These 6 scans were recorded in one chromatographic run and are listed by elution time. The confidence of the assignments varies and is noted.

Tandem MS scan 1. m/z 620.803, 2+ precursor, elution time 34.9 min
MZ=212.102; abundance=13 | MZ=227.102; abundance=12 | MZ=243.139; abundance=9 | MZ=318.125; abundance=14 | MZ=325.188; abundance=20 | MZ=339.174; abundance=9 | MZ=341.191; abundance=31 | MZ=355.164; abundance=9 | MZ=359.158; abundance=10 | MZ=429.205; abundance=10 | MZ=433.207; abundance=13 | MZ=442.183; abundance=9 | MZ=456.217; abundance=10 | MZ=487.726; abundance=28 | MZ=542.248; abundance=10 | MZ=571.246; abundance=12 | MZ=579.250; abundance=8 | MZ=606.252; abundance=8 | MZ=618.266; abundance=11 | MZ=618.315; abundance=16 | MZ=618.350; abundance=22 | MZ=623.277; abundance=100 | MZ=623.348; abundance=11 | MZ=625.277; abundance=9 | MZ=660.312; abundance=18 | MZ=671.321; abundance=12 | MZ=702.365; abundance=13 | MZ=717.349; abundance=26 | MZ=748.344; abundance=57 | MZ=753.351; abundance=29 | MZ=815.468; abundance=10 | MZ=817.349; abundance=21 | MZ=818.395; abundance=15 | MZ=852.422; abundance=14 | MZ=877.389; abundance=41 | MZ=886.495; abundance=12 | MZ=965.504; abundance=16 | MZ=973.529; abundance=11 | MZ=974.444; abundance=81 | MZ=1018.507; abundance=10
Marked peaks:
- 341.19: y3 +HGK
- 456.22: y4 +D
- 571.25: y5 +D
- 817.35: y7 +M[Oxidation]V
- 212.10: b2 +PN
- 325.19: b3 +L
- 753.35: y7-CH4SO
- 852.42: y8-CH4SO
- 965.50: y9-CH4SO
Proposed sequence: PNLVM[Oxidation]VDDHGK
Probability correct: 0.90
Other candidates: none found
Observed mass: 1239.591 Da | Residues whose order the peaks leave open: P1-N2, M5-V6, H9-K11

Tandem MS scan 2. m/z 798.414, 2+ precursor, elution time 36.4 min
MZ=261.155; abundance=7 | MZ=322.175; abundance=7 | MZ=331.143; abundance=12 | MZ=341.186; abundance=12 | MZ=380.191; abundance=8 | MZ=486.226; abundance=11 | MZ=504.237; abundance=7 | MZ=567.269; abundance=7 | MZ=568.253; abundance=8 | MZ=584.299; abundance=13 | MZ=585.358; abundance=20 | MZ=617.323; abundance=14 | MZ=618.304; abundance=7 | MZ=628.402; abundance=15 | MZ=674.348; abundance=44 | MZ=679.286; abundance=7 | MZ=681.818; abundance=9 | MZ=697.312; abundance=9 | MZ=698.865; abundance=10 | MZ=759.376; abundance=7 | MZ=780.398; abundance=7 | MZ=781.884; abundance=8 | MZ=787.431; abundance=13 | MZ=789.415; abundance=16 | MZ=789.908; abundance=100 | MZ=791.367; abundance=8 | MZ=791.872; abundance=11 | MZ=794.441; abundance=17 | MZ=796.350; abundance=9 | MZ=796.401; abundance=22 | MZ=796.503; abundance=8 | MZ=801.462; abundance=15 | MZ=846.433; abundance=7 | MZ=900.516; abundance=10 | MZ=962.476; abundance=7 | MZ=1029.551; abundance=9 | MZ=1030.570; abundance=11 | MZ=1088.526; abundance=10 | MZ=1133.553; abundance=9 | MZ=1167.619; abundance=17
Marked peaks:
- 261.16: y2 +NK
- 504.24: y4 +QD
- 617.32: y5 +L
- 674.35: y6 +G
- 787.43: y7 +I
- 900.52: y8 +L
- 1029.55: y9 +E
- 698.87: y12++ +MVH
- 331.14: b3 +QAM
- 567.27: b5 +VH
- 486.23: y4-H2O
- 679.29: b6-NH3
- 962.48: b9-NH3
- 789.42: parent-H2O++
- 789.91: parent-NH3++
- 380.19: HEL internal
Proposed sequence: QAMVHELIGLQDNK
Probability correct: 0.99
Other candidates: none found
Observed mass: 1594.813 Da | Residues whose order the peaks leave open: Q1-A2, V4-H5, Q11-D12, N13-K14

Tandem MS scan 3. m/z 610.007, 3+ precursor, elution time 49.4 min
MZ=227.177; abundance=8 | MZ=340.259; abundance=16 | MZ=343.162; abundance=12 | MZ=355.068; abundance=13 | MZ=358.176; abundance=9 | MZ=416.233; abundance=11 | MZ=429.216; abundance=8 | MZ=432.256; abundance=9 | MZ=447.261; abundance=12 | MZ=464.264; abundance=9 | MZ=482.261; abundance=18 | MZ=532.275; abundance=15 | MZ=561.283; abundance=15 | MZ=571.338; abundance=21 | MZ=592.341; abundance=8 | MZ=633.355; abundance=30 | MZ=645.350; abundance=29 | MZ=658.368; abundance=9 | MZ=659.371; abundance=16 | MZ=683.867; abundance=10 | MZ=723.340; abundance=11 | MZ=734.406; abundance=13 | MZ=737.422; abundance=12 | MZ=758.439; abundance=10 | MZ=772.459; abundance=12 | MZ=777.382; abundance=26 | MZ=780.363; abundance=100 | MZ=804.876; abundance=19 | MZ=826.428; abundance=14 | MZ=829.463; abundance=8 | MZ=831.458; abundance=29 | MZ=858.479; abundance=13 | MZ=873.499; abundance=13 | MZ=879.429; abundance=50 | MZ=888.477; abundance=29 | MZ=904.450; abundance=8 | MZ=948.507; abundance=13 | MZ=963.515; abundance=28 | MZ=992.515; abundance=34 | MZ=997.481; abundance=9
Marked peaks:
- 633.36: y6
- 734.41: y7 +T
- 831.46: y8 +P
- 416.23: y8++
- 888.48: y9 +G
Proposed sequence: VGGIPM[Oxidation]LAALGPTGQTVTK with an M+1 precursor
Probability correct: 0.60
Other candidates: none found
Observed mass: 1826.999 Da (M+1 peak)

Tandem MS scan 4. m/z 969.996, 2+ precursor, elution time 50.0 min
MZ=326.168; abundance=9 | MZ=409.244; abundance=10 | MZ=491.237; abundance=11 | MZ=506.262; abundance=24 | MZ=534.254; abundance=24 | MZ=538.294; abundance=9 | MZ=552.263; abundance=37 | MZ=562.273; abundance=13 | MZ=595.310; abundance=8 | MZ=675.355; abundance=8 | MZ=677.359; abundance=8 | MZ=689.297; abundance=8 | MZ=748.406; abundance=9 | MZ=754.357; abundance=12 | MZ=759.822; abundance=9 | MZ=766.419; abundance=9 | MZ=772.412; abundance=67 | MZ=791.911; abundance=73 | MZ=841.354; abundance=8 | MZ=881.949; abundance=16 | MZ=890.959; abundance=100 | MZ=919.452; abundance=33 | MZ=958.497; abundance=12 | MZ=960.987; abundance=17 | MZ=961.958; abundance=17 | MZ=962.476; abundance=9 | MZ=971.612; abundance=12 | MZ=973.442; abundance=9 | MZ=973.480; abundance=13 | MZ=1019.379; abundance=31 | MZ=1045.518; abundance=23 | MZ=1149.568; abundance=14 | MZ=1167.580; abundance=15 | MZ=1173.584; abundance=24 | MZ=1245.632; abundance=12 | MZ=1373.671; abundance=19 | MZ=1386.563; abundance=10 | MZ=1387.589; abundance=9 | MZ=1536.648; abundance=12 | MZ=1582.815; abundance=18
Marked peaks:
- 491.24: y4
- 562.27: y5 +A
- 675.36: y6 +I
- 772.41: y7 +P
- 958.50: y8 +W
- 1045.52: y9 +S
- 1173.58: y10 +Q
- 1582.82: y14
- 791.91: y14++
- 890.96: y16++ +PT
- 766.42: b8
- 1167.58: b11 +QSW
- 881.95: y16-H2O++
- 677.36: b7-H2O
- 748.41: b8-H2O
- 1149.57: b11-H2O
- 960.99: parent-H2O++
- 409.24: PTPI internal
- 538.29: PIQAQ internal
Proposed sequence: SAPTPIQAQSWPIAMQGR
Probability correct: 0.99
Other candidates: none found
Observed mass: 1937.977 Da | Residues whose order the peaks leave open: S1-A2, P3-T4, P5-A8, M15-R18

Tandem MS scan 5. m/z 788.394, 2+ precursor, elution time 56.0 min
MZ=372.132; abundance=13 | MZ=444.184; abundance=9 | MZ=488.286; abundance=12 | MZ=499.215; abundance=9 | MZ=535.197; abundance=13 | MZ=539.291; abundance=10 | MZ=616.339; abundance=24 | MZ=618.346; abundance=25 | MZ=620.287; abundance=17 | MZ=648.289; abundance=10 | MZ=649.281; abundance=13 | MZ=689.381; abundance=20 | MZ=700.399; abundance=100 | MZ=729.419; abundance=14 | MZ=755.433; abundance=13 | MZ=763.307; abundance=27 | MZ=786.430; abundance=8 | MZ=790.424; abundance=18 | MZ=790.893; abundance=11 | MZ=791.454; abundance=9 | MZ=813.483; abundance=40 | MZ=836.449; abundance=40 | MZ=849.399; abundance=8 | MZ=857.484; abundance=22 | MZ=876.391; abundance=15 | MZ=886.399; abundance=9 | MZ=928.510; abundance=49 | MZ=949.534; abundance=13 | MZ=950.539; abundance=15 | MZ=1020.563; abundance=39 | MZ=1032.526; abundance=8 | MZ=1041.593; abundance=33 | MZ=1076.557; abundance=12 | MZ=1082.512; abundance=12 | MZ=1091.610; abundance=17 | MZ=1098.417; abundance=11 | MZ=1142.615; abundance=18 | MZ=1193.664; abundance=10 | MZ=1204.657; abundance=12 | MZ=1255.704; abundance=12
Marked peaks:
- 700.40: y6
- 813.48: y7 +I
- 928.51: y8 +D
- 1041.59: y9 +L
- 1204.66: y10 +Y
- 372.13: b4
- 535.20: b5 +Y
- 763.31: b7 +LD
- 876.39: b8 +I
Proposed sequence: PGGC[Carbamidomethyl]YLDIPTDVLR
Probability correct: 0.90
Other candidates: none found
Observed mass: 1574.773 Da | Residues whose order the peaks leave open: P1-C4, P9-R14

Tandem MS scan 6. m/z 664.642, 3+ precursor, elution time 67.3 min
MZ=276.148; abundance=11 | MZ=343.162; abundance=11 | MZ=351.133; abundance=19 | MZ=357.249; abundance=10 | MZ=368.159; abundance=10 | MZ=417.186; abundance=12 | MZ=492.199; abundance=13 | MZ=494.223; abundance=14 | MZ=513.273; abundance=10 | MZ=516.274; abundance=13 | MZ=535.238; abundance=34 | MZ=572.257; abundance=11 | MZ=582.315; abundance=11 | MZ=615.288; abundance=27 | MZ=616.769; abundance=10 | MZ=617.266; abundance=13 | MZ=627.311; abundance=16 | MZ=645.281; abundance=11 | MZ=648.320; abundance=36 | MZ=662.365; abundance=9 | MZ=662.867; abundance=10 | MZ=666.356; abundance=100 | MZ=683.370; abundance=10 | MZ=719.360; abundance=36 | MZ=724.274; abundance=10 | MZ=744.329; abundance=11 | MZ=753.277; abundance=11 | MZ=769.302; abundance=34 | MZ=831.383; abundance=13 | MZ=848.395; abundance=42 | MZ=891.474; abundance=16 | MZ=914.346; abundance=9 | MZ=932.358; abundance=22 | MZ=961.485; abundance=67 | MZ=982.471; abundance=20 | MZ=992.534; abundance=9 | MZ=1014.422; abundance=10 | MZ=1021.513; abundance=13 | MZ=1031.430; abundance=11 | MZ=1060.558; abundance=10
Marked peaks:
- 535.24: y5
- 648.32: y6 +L
- 719.36: y7 +A
- 848.40: y8 +E
- 961.49: y9 +L
- 1060.56: y10 +V
- 492.20: b5
- 769.30: b7 +YN
- 932.36: b8 +Y
- 1031.43: b9 +V
- 831.38: y8-NH3
- 914.35: b8-H2O
- 1014.42: b9-NH3
Proposed sequence: MSAMAYNYVLEALSEN[Deamidated]GK
Probability correct: 0.85
Other candidates: none found
Observed mass: 1990.904 Da | Residues whose order the peaks leave open: M1-A5, Y6-N7, S14-K18

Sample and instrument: Organism: Arabidopsis thaliana. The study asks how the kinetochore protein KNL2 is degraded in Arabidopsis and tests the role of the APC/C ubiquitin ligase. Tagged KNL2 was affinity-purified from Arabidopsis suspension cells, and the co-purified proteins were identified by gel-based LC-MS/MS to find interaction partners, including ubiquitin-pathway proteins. Experimental condition: extract: IgG bead affinity purification, in-gel tryptic digest. Digestion: trypsin. Note that the instrument was maXis.